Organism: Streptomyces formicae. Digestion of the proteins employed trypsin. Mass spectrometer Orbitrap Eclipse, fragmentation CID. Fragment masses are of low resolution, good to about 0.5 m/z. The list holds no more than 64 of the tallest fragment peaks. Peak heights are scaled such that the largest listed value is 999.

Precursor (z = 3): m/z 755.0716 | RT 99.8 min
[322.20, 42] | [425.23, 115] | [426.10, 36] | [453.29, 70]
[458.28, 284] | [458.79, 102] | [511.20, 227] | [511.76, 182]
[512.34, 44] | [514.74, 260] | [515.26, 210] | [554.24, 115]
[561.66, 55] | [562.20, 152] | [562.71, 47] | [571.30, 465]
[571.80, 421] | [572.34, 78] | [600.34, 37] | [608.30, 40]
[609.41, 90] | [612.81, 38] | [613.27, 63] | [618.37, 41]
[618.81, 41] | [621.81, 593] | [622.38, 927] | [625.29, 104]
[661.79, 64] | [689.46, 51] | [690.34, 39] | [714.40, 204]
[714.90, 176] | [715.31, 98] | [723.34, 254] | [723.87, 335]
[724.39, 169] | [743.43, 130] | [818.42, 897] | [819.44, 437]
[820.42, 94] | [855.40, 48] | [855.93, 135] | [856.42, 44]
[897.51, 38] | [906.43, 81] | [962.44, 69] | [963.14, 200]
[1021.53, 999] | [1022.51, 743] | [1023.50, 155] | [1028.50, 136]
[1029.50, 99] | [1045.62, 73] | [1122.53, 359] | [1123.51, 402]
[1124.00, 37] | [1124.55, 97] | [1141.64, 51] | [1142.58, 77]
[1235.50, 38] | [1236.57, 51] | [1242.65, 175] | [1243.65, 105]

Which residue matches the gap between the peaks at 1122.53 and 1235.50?
The distance between the peaks is 112.97, which fits the residue mass of leucine or isoleucine (L/I), 113.08.

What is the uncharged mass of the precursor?
2262.193 Da, where the mass equals 3 times (m/z − 1.00728).

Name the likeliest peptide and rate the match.
(tmtpro)-TPDAEPLLTPAEVATMFR [99%]

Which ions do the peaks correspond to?
322.20 is y2, 453.29 is y3, 458.28 is b6^2+, 511.20 is y9^2+, 514.74 is b7^2+, 554.24 is y4, 562.20 is y10^2+, 571.30 is b8^2+, 600.34 is b3-H2O, 608.30 is y5-NH3, 609.41 is y11-H2O^2+, 612.81 is b9-H2O^2+, 618.81 is y11^2+, 621.81 is b9^2+, 625.29 is y5, 689.46 is b4, 714.40 is y13-H2O^2+, 723.87 is y13^2+, 724.39 is y6, 818.42 is b5, 819.44 is b5 isotope, 855.93 is b14^2+, 906.43 is y8-H2O or b15^2+, 962.44 is b16-H2O^2+, 1021.53 is y9, 1022.51 is y9 isotope, 1028.50 is b7, 1029.50 is b7 isotope, 1122.53 is y10, 1141.64 is b8, 1235.50 is y11, 1242.65 is b9, 1243.65 is b9 isotope

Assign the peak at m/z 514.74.
The ion b7^2+ accounts for m/z 514.74: the first 7 residues (TPDAEPL), charge 2+.

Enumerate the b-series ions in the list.
b4, b5, b6, b7, b8, b9 and b14.

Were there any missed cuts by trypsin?
It has none.